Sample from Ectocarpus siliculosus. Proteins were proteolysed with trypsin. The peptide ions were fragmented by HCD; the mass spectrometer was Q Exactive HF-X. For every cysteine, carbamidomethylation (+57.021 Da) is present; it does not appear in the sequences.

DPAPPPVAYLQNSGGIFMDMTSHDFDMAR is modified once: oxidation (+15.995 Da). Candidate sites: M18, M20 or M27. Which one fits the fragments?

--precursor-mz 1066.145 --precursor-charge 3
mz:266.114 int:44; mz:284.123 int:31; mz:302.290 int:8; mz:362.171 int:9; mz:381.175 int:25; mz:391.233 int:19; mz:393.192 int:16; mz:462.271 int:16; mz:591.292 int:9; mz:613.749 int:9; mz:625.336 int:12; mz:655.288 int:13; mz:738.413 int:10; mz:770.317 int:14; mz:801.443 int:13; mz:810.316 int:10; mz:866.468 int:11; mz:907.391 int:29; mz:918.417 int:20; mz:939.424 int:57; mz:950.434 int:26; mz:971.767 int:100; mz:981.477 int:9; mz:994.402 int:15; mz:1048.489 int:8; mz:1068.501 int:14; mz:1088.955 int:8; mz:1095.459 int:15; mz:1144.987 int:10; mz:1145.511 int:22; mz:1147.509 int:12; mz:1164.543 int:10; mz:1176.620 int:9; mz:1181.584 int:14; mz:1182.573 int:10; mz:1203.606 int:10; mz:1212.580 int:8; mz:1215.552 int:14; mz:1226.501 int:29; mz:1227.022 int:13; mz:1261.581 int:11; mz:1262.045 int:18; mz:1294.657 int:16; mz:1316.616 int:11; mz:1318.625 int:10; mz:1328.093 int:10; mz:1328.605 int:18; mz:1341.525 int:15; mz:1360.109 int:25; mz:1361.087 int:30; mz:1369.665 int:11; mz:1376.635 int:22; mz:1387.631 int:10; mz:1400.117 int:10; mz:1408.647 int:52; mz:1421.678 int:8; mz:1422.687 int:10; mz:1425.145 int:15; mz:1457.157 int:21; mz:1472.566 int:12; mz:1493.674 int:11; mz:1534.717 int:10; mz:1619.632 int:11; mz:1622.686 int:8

Putting the modification on M27 matches y(3) at 393.192, y(7) at 907.391 and y(8) at 994.402; putting it on M20 does not. Modification at M27 explains y(3) at 393.192, y(7) at 907.391 and y(8) at 994.402; modification at M18 does not. M27 is the modified position, so the peptide reads DPAPPPVAYLQNSGGIFMDMTSHDFDM[Oxidation]AR.

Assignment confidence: firm
Ions assigned:
- 393.192: y(3) +M[Oxidation]AR
- 655.288: y(5) +FD
- 770.317: y(6) +D
- 907.391: y(7) +H
- 994.402: y(8) +S
- 1095.459: y(9) +T
- 1226.501: y(10) +M
- 613.749: y(10)(2+)
- 1341.525: y(11) +D
- 1472.566: y(12) +M
- 1619.632: y(13) +F
- 810.316: y(13)(2+)
- 1144.987: y(20)(2+)
- 1262.045: y(22)(2+) +AY
- 1360.109: y(24)(2+) +PV
- 1408.647: y(25)(2+) +P
- 1457.157: y(26)(2+) +P
- 284.123: b(3) +DPA
- 381.175: b(4) +P
- 591.292: y(5)-CH4SO
- 1376.635: y(25)-CH4SO(2+)
- 1400.117: y(25)-NH3(2+)
- 266.114: b(3)-H2O
- 391.233: int. PPPV
- 462.271: int. PPPVA
- 625.336: int. PPPVAY